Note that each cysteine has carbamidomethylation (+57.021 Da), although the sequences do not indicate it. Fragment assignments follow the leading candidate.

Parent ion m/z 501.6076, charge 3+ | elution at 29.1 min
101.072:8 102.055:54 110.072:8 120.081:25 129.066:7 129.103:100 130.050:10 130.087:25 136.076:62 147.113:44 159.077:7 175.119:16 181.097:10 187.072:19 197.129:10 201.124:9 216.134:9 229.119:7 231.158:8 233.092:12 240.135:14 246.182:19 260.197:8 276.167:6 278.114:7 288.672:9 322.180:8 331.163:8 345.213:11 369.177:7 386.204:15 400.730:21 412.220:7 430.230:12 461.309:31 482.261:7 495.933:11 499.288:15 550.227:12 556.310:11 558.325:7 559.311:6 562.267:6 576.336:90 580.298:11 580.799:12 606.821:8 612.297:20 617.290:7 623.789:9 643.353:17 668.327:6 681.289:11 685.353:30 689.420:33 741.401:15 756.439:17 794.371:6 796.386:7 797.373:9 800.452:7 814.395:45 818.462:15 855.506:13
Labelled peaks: 101.072 is immonium Q, 102.055 is immonium E, 129.103 is y1-H2O, 130.087 is y1-NH3, 147.113 is y1, 159.077 is int GE-CO, 187.072 is int GE, 201.124 is int ID-CO, 216.134 is int SK, 229.119 is int ID, 231.158 is y4^2, 240.135 is b2-H2O, 246.182 is y2, 288.672 is y5^2, 331.163 is int DSK, 345.213 is y6^2, 369.177 is b3-NH3, 386.204 is b3, 400.730 is y7-H2O^2, 430.230 is int DSKV, 461.309 is y4, 482.261 is b4-NH3, 495.933 is precursor-NH3^3, 499.288 is b4, 556.310 is b5, 558.325 is y5-H2O, 559.311 is y10^2, 576.336 is y5, 668.327 is b6-NH3, 685.353 is b6, 689.420 is y6, 796.386 is b7-H2O, 797.373 is b7-NH3, 800.452 is y7-H2O, 814.395 is b7, 818.462 is y7
Match: KEQLGEEIDSKVK
Match probability: 99%
Calculated monoisotopic mass: 1501.7988 Da | Share of listed intensity explained: 67% | Bond coverage: 9 of 12 | Source protein: Nucleolar RNA helicase 2 (DDX21, Q9NR30) | Position in protein: 658-670 | Order not shown by the fragments: K1-Q3, S10-K11

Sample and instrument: The origin of the sample is Homo sapiens. The sample: strain: K562; material: nuclear fraction; extract: total protein; method: nanoLC-MS/MS Q Exactive Plus, data-dependent. Fragmentation = HCD.